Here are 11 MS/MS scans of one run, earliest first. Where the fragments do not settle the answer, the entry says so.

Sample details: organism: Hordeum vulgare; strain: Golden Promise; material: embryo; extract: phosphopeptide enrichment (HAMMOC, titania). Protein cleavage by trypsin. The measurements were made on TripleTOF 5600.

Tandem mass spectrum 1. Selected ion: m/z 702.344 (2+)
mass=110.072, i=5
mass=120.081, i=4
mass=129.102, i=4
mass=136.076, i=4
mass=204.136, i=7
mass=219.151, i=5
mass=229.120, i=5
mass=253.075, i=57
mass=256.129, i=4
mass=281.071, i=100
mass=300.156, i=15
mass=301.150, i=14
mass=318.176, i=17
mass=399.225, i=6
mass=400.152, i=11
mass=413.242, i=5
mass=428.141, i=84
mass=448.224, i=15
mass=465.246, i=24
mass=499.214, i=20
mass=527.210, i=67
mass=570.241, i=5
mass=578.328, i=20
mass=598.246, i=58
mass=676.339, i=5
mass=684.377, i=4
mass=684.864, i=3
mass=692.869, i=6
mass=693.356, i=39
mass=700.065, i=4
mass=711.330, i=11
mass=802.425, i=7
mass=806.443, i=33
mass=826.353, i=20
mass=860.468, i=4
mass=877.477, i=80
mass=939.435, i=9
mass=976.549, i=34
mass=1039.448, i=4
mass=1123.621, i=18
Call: C(pyrocam)HFVAIDIFNGK
ID confidence: 0.55
Other possibilities: C(pyrocam)HFVALDIFNGK (0.15)
The I/L forms fit the peaks equally well.
Precursor neutral mass: 1402.673 Da
What each peak is, assuming the first:
y2 204.136
y3 318.176
y4 465.246
y5 578.328
y6 693.356
y7 806.443
y8 877.477
y9 976.549
y10 1123.621
b2 281.071
b3 428.141
b4 527.210
b5 598.246
b6 711.330
b7 826.353
b8 939.435
y1-H2O 129.102
y3-NH3 301.150
y4-NH3 448.224
y6-NH3 676.339
y8-NH3 860.468
a2 253.075
a4 499.214
internal-ID 229.120
internal-AID 300.156
internal-VAID 399.225
internal-AIDI 413.242
H immonium 110.072
F immonium 120.081

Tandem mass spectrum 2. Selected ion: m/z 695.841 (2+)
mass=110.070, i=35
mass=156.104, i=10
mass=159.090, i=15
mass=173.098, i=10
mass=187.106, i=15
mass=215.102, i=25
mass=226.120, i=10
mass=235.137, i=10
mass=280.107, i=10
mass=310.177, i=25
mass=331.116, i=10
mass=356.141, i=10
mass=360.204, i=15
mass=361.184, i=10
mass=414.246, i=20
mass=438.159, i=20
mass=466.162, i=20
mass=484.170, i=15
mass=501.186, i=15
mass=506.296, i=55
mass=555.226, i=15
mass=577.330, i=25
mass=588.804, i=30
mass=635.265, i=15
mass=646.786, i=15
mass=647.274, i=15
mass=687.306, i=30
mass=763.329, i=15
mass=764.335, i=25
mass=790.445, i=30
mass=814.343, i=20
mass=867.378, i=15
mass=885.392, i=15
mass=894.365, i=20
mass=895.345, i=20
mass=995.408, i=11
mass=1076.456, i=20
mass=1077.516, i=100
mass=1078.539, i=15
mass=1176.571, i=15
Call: VDVN(deam)GDNVAPVYK
ID confidence: 0.85
Other possibilities: none found
PTMs: deamidation on N4 | Precursor neutral mass: 1389.667 Da
What each peak is:
y2 310.177
y4 506.296
y5 577.330
y7 790.445
y10 1077.516
y11 1176.571
y11++ 588.804
b2 215.102
b8 814.343
b9 885.392
b9-H2O 867.378
a2 187.106

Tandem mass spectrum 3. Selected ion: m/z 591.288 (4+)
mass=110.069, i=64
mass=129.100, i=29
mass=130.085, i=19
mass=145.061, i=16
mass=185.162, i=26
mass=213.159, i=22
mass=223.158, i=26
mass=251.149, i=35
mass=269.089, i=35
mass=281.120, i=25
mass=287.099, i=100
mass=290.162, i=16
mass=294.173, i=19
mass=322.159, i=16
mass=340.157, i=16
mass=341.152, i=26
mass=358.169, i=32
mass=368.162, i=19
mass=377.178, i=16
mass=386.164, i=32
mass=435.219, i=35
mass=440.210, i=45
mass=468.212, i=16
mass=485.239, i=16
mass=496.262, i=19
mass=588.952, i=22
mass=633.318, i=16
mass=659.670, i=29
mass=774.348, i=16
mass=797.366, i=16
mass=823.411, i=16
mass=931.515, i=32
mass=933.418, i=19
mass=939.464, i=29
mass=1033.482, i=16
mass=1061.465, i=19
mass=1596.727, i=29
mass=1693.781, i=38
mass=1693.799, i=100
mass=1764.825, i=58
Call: DGNVVLAPSNPRDEHQHW(ox)FK
ID confidence: 0.40
Other possibilities: none found
Precursor neutral mass: 2361.123 Da
What each peak is:
y3 496.262
y4 633.318
y12 1596.727
y13 1693.781
y14 1764.825
y14+++ 588.952
y15++ 939.464
y16+++ 659.670
b3 287.099
b4 386.164
b5 485.239
y1-NH3 130.085
b3-H2O 269.089
b4-H2O 368.162
b5-NH3 468.212
a2 145.061
H immonium 110.069

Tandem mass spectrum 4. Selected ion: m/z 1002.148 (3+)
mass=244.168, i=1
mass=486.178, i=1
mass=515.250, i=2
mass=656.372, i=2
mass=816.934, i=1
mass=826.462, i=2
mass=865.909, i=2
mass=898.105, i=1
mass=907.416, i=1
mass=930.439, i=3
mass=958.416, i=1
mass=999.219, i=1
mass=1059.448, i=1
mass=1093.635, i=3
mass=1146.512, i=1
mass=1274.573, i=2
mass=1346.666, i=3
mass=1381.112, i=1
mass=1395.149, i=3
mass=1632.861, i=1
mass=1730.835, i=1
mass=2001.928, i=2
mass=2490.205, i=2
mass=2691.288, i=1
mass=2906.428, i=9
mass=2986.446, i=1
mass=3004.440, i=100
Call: SKPSDGEAGESTKPTASGGS(ph)GPLGLGGGLQPK
ID confidence: 0.40
Other possibilities: SKPSDGEAGESTKPTAS(ph)GGSGPLGLGGGLQPK (0.25); SKPSDGETGESAKPT(ph)ASGGSGPLGLGGGLQPK (0.10); SKPSDGEAGESTKPT(ph)ASGGSGPLGLGGGLQPK (0.10)
Precursor neutral mass: 3003.422 Da
What each peak is, assuming the first:
y2 244.168
y7 656.372
y9 826.462
y12 1093.635
y19 1730.835
y27 2490.205
y30++ 1395.149
y30+++ 930.439
b5 515.250
b10 958.416
b12 1146.512
b13 1274.573
b30++ 1381.112
y19-H3PO4 1632.861
y19-H3PO4++ 816.934
y30-H3PO4 2691.288
b20-H3PO4++ 907.416

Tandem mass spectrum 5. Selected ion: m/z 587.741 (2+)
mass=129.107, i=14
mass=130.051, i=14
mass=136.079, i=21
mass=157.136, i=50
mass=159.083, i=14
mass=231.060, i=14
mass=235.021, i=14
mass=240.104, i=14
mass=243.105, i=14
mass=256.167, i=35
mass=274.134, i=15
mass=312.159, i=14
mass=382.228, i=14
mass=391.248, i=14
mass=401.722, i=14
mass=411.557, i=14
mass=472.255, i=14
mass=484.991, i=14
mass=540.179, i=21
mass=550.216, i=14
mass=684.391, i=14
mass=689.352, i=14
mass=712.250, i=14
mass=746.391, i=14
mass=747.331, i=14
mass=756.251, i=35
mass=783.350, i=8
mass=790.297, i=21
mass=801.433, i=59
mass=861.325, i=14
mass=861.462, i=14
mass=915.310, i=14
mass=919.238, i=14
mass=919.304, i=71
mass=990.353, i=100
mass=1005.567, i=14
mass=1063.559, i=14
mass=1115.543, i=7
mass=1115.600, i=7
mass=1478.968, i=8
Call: no confident match
Precursor neutral mass: 1173.467 Da

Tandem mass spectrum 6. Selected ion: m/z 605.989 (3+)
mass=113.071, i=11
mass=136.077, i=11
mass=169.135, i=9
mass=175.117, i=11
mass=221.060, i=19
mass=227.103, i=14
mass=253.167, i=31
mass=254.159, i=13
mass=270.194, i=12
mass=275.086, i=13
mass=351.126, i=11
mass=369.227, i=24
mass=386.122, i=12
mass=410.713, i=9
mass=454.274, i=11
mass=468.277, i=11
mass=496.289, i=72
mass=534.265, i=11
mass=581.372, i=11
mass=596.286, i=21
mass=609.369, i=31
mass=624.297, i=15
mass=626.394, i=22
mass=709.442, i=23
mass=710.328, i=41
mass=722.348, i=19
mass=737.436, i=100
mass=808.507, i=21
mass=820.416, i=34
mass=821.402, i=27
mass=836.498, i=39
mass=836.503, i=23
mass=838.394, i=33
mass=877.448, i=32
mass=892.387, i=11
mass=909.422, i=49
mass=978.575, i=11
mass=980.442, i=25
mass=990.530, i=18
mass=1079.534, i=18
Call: LRPEIQVAAQNC(cam)W(kyn)VK
ID confidence: 0.90
Other possibilities: none found
PTMs: carbamidomethylation on C12 and oxidation to kynurenine on W13 | Precursor neutral mass: 1814.945 Da
What each peak is:
y4 596.286
y5 710.328
y6 838.394
y7 909.422
y9 1079.534
b2 270.194
b4 496.289
b5 609.369
b6 737.436
b7 836.498
b8++ 454.274
b9 978.575
y7-NH3 892.387
b2-NH3 253.167
a6 709.442
a7 808.507
internal-PE 227.103

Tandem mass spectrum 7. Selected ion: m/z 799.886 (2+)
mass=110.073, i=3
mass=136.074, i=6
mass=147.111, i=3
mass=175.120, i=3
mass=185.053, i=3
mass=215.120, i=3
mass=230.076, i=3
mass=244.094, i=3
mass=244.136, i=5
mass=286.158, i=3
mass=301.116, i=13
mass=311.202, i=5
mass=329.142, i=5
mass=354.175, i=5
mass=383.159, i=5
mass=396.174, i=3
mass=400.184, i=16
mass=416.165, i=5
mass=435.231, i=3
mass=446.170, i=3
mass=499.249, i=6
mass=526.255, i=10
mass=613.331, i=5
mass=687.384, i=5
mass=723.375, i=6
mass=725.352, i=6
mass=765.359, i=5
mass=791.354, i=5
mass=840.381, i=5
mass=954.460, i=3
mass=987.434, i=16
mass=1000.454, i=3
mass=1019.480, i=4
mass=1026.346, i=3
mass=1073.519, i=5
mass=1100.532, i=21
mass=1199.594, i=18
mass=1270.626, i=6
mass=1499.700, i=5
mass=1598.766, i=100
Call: VN(deam)NAVLFDQATYDK
ID confidence: 0.85
Other possibilities: VNN(deam)AVLFDQATYDK (0.15)
Positional isomers that this scan does not fully resolve.
PTMs: deamidation on N2 | Precursor neutral mass: 1597.757 Da
What each peak is, assuming the first:
y1 147.111
y4 526.255
y6 725.352
y7 840.381
y8 987.434
y9 1100.532
y10 1199.594
y11 1270.626
y13 1499.700
b3 329.142
b4 400.184
b5 499.249
b10 1073.519
b4-NH3 383.159
p 1598.766
internal-N(deam)NA 301.116
Y immonium 136.074

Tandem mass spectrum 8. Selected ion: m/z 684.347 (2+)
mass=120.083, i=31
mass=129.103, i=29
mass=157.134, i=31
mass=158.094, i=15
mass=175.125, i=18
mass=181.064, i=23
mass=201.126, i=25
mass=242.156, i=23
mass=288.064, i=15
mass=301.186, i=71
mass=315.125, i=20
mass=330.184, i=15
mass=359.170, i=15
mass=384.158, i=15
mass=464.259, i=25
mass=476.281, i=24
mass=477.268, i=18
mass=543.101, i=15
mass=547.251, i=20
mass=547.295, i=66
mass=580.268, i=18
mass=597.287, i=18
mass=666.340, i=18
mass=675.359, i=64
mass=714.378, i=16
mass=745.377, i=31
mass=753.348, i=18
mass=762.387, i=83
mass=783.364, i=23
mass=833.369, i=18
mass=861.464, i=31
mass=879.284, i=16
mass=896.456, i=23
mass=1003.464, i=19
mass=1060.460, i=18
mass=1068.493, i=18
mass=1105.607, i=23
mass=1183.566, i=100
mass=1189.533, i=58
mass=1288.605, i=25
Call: AIGTEIEW(kyn)YPGK
ID confidence: 0.90
Other possibilities: none found
PTMs: oxidation to kynurenine on W8 | Precursor neutral mass: 1366.679 Da
What each peak is:
y3 301.186
y4 464.259
y6 783.364
y7 896.456
y10 1183.566
b7 714.378
y1-H2O 129.103
a2 157.134

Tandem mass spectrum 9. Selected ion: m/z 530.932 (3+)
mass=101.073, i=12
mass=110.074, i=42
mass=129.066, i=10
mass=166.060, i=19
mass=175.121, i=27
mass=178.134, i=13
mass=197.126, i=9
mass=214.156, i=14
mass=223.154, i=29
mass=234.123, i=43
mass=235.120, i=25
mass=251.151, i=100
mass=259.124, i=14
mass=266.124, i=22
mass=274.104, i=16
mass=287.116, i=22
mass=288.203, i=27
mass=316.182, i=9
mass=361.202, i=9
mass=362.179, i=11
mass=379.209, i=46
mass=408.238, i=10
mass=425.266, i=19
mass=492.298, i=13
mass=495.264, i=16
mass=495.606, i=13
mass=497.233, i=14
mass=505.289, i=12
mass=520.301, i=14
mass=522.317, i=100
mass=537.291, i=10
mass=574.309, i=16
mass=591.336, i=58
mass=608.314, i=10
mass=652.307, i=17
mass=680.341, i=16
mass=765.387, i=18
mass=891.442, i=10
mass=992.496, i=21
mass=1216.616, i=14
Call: none found
Precursor neutral mass: 1589.774 Da

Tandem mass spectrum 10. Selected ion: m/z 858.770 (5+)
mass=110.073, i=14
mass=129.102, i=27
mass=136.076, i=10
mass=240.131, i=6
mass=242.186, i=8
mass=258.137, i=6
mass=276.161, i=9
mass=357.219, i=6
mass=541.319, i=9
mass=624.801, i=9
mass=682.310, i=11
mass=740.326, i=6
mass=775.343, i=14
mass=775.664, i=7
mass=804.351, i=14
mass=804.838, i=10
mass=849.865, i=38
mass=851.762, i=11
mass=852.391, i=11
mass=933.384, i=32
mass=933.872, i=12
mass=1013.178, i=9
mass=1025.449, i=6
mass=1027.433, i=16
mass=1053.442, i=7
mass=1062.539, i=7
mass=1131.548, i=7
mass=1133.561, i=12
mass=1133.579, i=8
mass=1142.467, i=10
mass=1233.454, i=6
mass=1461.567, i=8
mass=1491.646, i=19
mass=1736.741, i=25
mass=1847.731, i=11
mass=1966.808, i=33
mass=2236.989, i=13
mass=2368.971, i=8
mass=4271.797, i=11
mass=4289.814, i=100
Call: IKN(deam)SIAGHGHDHDHGQDTGGSNSTEEDEDDAAMREAEVEK
ID confidence: 0.65
Other possibilities: IKNSIAGHGHDHDHGQDTGGSNSTEEDEDDAAMREAEVEK with an M+1 precursor (0.10); IKNSIAGHGHDHDHGQDTGGSN(deam)STEEDEDDAAMREAEVEK (0.10)
Precursor neutral mass: 4288.814 Da
What each peak is, assuming the first:
y2 276.161
y9 1062.539
y10 1133.561
y11++ 624.801
y12++ 682.310
y14++ 804.351
y15 1736.741
y16++ 933.384
y17 1966.808
y18++ 1027.433
y22 2368.971
b2 242.186
b3 357.219
b11 1131.548
b22 2236.989
b23+++ 775.343
y1-H2O 129.102
y16-H2O 1847.731
b21-NH3++ 1053.442
p 4289.814
H immonium 110.073

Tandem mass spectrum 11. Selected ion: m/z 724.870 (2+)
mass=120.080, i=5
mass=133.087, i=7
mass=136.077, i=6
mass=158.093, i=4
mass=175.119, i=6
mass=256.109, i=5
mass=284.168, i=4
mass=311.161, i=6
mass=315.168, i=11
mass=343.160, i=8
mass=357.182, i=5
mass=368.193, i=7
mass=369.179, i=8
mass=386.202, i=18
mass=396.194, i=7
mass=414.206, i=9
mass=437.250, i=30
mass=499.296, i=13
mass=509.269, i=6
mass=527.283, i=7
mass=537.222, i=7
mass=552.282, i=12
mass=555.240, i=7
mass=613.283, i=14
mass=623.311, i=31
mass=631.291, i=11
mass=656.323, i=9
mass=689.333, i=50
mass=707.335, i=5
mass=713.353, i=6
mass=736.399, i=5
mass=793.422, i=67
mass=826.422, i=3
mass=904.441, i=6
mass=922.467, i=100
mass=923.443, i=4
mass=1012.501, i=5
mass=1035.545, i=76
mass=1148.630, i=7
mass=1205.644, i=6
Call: AN(deam)GGLIEGIADYVR
ID confidence: 0.98
Other possibilities: none found
PTMs: deamidation on N2 | Precursor neutral mass: 1447.725 Da
What each peak is:
y1 175.119
y3 437.250
y4 552.282
y5 623.311
y6 736.399
y7 793.422
y8 922.467
y9 1035.545
y10 1148.630
y11 1205.644
b5 414.206
b6 527.283
b7 656.323
b8 713.353
b9 826.422
b11 1012.501
y1-NH3 158.093
y8-H2O 904.441
b5-H2O 396.194
b6-H2O 509.269
a5 386.202
internal-N(deam)GGL 343.160
Y immonium 136.077